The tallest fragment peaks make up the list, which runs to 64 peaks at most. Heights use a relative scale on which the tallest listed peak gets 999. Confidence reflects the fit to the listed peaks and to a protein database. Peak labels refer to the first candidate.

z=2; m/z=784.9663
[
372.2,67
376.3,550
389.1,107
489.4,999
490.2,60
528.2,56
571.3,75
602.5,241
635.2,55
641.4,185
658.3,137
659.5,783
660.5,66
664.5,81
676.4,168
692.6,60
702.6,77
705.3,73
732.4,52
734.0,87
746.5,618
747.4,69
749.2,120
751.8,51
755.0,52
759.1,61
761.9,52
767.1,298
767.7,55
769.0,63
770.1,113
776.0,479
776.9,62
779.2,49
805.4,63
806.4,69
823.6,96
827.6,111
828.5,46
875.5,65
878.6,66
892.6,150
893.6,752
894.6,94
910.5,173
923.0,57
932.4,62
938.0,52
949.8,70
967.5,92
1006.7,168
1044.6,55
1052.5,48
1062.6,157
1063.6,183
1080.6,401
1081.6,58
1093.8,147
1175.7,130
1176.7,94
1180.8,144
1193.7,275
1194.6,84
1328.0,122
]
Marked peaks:
376.3: y1 +K[+229.1629]
489.4: y2 +L
602.5: y3 +I
659.5: y4 +G
746.5: y5 +S
893.6: y6 +F
1006.7: y7 +L
1093.8: y8 +S
1180.8: y9 +S
1328.0: y10 +F
664.5: y10 2+
389.1: b3 +QLF
676.4: b6 +SSL
823.6: b7 +F
910.5: b8 +S
967.5: b9 +G
1080.6: b10 +I
1193.7: b11 +L
641.4: y4-H2O
372.2: b3-NH3
658.3: b6-H2O
805.4: b7-H2O
806.4: b7-NH3
1062.6: b10-H2O
1063.6: b10-NH3
1175.7: b11-H2O
776.0: precursor-H2O 2+
490.2: y2 iso1
660.5: y4 iso1
747.4: y5 iso1
894.6: y6 iso1
1081.6: b10 iso1
1194.6: b11 iso1
Candidate peptides: {"QLFSSLFSGILK[+229.1629]": "99%"}
Modified residues: a TMT 6/10/11-plex tag on K12 | Elemental formula: C72[13C]4H122N15[15N]O19 | Explained intensity: 77% | From protein: DNA-dependent protein kinase catalytic subunit (PRKDC, P78527) | Protein's organism: Homo sapiens | Measured neutral mass: 1567.918 Da | Residues whose order the peaks leave open: Q1-L2

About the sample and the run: Species of origin: Homo sapiens. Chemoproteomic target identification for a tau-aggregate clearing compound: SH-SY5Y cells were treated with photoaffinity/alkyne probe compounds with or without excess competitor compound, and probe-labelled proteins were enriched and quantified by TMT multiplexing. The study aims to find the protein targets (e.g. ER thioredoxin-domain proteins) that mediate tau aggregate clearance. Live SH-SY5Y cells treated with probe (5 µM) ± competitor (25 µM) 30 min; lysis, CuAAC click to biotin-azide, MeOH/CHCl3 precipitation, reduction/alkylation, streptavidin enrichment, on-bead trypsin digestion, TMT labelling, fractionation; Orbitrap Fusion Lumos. The enzyme used for digestion was trypsin. Spectra were recorded on Orbitrap Fusion Lumos using CID fragmentation. The fragment scans are low resolution (about ±0.5 m/z).